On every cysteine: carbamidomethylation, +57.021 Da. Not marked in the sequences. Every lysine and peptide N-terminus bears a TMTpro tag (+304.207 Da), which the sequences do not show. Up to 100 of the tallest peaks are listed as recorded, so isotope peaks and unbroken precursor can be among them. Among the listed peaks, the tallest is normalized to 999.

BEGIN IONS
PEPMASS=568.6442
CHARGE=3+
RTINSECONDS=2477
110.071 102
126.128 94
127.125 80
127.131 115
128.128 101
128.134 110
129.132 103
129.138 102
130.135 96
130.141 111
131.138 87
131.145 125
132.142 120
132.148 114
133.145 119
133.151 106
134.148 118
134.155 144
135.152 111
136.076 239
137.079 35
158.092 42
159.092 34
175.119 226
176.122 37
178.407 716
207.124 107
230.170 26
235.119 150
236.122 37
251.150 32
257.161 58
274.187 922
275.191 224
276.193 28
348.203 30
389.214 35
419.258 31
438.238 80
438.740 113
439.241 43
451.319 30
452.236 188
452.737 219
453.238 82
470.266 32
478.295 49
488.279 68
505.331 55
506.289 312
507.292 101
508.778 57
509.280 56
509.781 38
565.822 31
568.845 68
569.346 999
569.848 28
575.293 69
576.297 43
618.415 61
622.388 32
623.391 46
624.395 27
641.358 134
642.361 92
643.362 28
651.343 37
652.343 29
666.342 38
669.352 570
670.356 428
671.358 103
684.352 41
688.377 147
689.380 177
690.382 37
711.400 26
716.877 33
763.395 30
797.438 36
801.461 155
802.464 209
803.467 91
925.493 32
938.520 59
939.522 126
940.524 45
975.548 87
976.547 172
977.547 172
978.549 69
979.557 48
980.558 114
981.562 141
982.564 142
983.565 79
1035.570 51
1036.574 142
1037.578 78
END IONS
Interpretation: GGSYPHLLWDVR (prob. 99%)
PTMs: only the fixed ones
Calculated monoisotopic mass: 1702.9116 Da
Intensity explained: 60%
Bond coverage: 10 of 11
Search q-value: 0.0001
From protein: DDB1- and CUL4-associated factor 6 (DCAF6, Q58WW2)
Taxon: Homo sapiens
Labelled peaks: 110.071 immonium H, 126.128 reporter ion, 127.125 reporter ion, 127.131 reporter ion, 128.128 reporter ion, 128.134 reporter ion, 129.132 reporter ion, 129.138 reporter ion, 130.135 reporter ion, 130.141 reporter ion, 131.138 reporter ion, 131.145 reporter ion, 132.142 reporter ion, 132.148 reporter ion, 133.145 reporter ion, 133.151 reporter ion, 134.148 reporter ion, 134.155 reporter ion, 135.152 reporter ion, 136.076 immonium Y, 137.079 immonium Y isotope, 158.092 y1-NH3, 159.092 immonium W, 175.119 y1, 176.122 y1 isotope, 207.124 PH-CO internal, 235.119 PH internal, 236.122 PH internal isotope, 251.150 HL internal, 257.161 y2-NH3, 274.187 y2, 275.191 y2 isotope, 276.193 y2 2nd isotope, 348.203 PHL internal, 389.214 y3, 419.258 b2, 452.236 b6++, 478.295 a3, 488.279 b3-H2O, 506.289 b3, 507.292 b3 isotope, 508.778 b7++, 509.280 b7++ isotope, 509.781 b7++ 2nd isotope, 575.293 y4, 576.297 y4 isotope, 641.358 a4, 642.361 a4 isotope, 643.362 a4 2nd isotope, 651.343 b4-H2O, 652.343 b4-H2O isotope, 669.352 b4, 670.356 b4 isotope, 671.358 b4 2nd isotope, 688.377 y5, 801.461 y6, 938.520 y7, 1035.570 y8

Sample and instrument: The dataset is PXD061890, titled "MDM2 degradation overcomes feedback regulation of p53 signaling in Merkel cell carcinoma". The sample originates from Homo sapiens. Digest: trypsin. These are HCD spectra acquired on Orbitrap Fusion Lumos.